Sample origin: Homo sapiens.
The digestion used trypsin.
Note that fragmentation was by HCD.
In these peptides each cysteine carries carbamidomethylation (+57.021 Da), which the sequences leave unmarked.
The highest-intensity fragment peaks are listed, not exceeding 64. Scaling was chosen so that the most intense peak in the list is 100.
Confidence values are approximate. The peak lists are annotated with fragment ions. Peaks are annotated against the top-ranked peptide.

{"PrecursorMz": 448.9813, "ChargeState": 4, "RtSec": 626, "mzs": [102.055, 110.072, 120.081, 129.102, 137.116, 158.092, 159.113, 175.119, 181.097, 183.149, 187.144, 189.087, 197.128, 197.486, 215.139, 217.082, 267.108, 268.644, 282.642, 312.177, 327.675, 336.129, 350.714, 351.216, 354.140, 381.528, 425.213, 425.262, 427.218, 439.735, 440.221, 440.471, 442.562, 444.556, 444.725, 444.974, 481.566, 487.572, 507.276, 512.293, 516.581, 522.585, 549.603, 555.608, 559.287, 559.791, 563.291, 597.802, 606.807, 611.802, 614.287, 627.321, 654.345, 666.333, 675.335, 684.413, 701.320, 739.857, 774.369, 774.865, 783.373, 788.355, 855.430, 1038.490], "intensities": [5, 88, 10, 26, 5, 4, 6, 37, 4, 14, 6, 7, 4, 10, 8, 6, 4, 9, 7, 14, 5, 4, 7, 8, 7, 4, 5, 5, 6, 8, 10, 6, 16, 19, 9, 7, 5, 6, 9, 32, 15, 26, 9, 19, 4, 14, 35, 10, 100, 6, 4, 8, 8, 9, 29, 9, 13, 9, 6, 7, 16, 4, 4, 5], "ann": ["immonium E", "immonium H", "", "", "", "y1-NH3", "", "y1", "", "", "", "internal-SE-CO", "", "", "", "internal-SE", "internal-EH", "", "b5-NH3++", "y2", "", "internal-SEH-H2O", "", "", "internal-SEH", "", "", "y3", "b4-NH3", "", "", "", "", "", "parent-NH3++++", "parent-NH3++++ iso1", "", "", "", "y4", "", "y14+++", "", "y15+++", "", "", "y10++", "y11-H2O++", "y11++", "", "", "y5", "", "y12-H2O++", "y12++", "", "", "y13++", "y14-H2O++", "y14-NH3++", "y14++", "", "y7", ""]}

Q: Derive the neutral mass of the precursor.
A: Multiplying (m/z − 1.00728) by 4 gives a neutral mass of 1791.896 Da.

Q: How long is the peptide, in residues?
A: Peptide length = 16 residues.

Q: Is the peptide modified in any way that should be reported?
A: None.

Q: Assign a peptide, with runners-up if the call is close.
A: KVSEHSGGRDLDSLHR [99%]

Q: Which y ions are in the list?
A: y1, y2, y3, y4, y5, y7, y10, y11, y12, y13, y14 and y15.

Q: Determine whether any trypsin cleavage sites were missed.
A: 2: after K1 and R9.

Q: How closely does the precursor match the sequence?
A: The calculated m/z comes out at 448.9817, for an error of -0.8 ppm.

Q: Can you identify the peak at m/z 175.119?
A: That peak, m/z 175.119, is y1: the last residue (R), charge 1+.